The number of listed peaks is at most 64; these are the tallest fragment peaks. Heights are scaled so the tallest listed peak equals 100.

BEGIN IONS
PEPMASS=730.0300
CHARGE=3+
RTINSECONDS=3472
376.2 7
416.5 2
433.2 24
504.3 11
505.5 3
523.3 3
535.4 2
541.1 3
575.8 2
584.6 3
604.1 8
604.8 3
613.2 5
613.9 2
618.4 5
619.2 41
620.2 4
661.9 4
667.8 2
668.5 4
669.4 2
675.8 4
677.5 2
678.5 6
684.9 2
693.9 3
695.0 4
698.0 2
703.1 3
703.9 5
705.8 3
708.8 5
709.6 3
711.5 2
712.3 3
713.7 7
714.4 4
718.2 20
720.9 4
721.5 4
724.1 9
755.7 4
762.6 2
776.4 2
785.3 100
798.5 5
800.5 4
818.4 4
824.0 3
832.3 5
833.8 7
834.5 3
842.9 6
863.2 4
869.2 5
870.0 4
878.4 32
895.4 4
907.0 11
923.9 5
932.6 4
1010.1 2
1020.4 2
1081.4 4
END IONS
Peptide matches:
1. (tmt)-VSDFGQM(ox)ASGMNVDAGK(tmt): 0.99
Mods: a TMT 6/10/11-plex tag on the N-terminus, oxidation on M7 and a TMT 6/10/11-plex tag on K17
Bonds covered: 7 of 16
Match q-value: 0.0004
Protein match: Microtubule-associated protein 2 (Map2, P20357)
Position in protein: 1056-1072
Taxon: Mus musculus
Residues the ladder does not order: V1-A8, G10-M11, N12-V13
Fragment ions: {"y1": 376.2, "y2": 433.2, "y3": 504.3, "y3 isotope": 505.5, "y4": 619.2, "y4 isotope": 620.2, "y5 or y12-H2O²⁺": 718.2, "precursor-H2O³⁺": 724.1, "b13²⁺": 785.3, "y6": 832.3, "b15²⁺": 878.4, "b16²⁺": 907.0, "y8": 1020.4, "b8": 1081.4}

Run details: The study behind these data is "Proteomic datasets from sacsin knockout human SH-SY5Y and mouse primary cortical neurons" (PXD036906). In terms of species, the sample is from Mus musculus. Protease for the digest: trypsin. The spectra were recorded with CID fragmentation. The fragment scans are low resolution (about ±0.5 m/z).